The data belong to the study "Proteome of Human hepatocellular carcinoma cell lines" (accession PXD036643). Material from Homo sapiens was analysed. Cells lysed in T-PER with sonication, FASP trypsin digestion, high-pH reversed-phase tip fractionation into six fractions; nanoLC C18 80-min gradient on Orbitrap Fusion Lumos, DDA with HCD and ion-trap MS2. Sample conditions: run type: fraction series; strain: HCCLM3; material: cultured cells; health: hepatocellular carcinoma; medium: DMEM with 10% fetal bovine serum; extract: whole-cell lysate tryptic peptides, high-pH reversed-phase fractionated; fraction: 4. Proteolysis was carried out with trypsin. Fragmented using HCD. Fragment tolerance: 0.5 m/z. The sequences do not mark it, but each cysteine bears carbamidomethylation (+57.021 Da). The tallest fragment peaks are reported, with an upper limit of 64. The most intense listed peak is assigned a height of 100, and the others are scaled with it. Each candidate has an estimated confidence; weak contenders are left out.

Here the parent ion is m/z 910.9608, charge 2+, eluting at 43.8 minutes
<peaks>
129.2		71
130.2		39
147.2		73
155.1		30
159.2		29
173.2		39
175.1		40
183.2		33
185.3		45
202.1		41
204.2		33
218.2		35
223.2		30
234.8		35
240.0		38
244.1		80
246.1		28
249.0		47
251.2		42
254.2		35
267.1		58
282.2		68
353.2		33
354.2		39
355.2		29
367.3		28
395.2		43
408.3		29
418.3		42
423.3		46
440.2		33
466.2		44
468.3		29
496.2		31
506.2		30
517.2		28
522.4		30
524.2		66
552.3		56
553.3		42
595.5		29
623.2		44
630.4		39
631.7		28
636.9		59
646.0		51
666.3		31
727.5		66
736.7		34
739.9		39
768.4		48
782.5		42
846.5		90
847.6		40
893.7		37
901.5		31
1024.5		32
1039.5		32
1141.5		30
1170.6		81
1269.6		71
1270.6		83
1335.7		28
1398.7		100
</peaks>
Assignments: 147.2 y1 +K | 218.2 y2 +A | 418.3 y4 +SI | 1039.5 y9 | 1170.6 y10 +M | 1269.6 y11 +V | 1398.7 y12 +E | 768.4 y13++ +H | 173.2 b2 +TA | 423.3 b4 +IH | 552.3 b5 +E | 782.5 b7 +VM | 595.5 b10++ +E[Cation:Na]QQ | 129.2 y1-H2O | 155.1 b2-H2O
Interpretation: TAIHEVMEQQTISIAK plus a sodium ion in place of a proton (+21.982 Da), site not determined 90%
Protein: DNA replication licensing factor MCM7 (MCM7, P33993)
Residues: 456-471
Species: Homo sapiens
Neutral mass: 1819.907 Da